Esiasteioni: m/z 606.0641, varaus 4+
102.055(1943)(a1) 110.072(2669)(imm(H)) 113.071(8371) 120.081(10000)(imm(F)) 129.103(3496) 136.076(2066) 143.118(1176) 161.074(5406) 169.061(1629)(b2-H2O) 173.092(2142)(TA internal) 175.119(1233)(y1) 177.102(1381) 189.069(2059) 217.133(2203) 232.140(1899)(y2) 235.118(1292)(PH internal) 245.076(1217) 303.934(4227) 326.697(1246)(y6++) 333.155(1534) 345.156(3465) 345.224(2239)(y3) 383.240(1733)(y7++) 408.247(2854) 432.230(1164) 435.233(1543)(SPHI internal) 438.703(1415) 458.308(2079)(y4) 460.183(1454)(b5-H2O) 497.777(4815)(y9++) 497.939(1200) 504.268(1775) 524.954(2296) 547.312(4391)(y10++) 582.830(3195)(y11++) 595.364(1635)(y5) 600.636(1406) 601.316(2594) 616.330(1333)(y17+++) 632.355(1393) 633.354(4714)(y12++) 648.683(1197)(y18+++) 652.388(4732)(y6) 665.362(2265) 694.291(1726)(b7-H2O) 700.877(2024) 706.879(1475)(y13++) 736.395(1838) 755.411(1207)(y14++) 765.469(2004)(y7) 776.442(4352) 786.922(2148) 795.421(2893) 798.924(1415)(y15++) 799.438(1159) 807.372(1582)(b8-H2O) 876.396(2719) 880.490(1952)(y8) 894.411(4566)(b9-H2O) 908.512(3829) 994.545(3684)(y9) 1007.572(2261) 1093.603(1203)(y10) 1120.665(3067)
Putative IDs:
  EGGFSPHISPFTAVNDLGHLLGR	confident, 99%
Modified residues: none; Formula: C109H165N31O32; Theoretical neutral mass: 2420.2237 Da; Backbone bonds with an ion: 17 of 22; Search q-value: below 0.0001; Organism: Mus musculus; Measured neutral mass: 2420.227 Da

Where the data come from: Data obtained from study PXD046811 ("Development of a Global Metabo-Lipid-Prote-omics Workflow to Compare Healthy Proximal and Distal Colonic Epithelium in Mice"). The analysed material came from Mus musculus. Recorded for this sample: genotype: wild type; health: healthy. Protease used: trypsin. The mass spectrometer used was Q Exactive HF-X, with HCD as the fragmentation method.